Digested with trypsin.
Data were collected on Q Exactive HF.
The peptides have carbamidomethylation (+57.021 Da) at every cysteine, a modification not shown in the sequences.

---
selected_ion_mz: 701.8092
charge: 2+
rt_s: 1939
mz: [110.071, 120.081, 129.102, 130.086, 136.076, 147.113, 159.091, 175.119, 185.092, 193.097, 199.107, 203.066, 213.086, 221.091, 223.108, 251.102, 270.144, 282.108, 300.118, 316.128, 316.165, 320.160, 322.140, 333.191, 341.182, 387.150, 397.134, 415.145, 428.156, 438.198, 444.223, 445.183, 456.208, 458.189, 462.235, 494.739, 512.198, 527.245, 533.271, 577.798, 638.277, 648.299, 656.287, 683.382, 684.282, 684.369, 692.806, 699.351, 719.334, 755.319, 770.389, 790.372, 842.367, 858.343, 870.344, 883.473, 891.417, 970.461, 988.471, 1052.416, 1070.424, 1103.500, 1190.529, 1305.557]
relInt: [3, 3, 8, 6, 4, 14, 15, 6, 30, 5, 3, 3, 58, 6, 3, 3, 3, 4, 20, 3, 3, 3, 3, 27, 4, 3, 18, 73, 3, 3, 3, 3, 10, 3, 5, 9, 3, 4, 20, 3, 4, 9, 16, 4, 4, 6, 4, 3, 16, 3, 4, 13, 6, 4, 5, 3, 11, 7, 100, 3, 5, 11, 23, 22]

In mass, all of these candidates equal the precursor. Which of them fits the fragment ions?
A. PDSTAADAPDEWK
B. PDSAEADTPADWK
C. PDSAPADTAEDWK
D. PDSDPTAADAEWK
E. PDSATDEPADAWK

Best fit: D

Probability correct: 0.99
Peak labels: {"y1": 147.113, "y2": 333.191, "y3": 462.235, "y4": 533.271, "y5": 648.299, "y6": 719.334, "y7": 790.372, "y8": 891.417, "y9": 988.471, "y9 2+": 494.739, "y10": 1103.500, "y11": 1190.529, "y12": 1305.557, "b2": 213.086, "b3": 300.118, "b4": 415.145, "b5": 512.198, "b7": 684.282, "b8": 755.319, "b9": 870.344, "b11": 1070.424, "y1-H2O": 129.102, "y1-NH3": 130.086, "y2-NH3": 316.165, "y3-H2O": 444.223, "y9-H2O": 970.461, "b3-H2O": 282.108, "b4-H2O": 397.134, "b11-H2O": 1052.416, "a2": 185.092, "a4": 387.150, "a7": 656.287, "p-H2O 2+": 692.806, "internal-PT": 199.107, "internal-DS": 203.066, "internal-PTA": 270.144, "internal-EW": 316.128, "internal-PTAA": 341.182, "internal-PTAAD": 456.208, "internal-PTAADA": 527.245, "W immonium": 159.091}